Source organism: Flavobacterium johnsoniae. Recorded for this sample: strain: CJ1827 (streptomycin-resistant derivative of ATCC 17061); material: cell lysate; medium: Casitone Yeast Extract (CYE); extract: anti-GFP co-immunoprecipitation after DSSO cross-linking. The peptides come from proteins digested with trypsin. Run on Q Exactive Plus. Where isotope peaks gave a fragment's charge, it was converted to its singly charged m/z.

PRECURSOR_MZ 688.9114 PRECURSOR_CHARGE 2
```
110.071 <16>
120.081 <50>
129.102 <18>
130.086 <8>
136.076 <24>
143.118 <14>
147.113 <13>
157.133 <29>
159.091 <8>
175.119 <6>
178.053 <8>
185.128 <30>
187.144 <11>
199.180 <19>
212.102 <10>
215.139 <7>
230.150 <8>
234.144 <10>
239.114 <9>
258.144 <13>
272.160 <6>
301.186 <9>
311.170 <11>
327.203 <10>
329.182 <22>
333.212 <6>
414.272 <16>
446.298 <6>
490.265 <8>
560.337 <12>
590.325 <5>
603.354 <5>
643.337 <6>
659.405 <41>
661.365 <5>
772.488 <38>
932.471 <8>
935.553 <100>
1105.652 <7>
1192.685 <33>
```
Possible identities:
1. LASGIYIVNIVSK: secure, 99%
Modifications: none
Elemental formula: C64H109N15O18
Matched intensity: 68%
Backbone bonds with an ion: 11 of 12
Protein match: Por secretion system C-terminal sorting domain-containing protein (SAMN05444388_101743, A0A1M5H869)
Protein positions: 1015-1027
Taxon: Flavobacterium johnsoniae
Order not fixed by the main ion series: L1-A2
Explained peaks:
| m/z | ion |
|---|---|
| 935.553 | y(8) |
| 659.405 | y(6) |
| 772.488 | y(7) |
| 1192.685 | y(11) |
| 185.128 | b(2) |
| 157.133 | a(2) |
| 136.076 | Imm-Y |
| 329.182 | b(4) |
| 129.102 | y(1)-H2O |
| 147.113 | y(1) |
| 258.144 | internal SGI |
| 560.337 | y(5) |
| 311.170 | b(4)-H2O |
| 234.144 | y(2) |
| 327.203 | internal IVN |
| 301.186 | a(4) |
| 130.086 | y(1)-NH3 |
| 490.265 | internal YIVN |
| 1105.652 | y(10) |
| 333.212 | y(3) |
| 272.160 | b(3) |
| 446.298 | y(4) |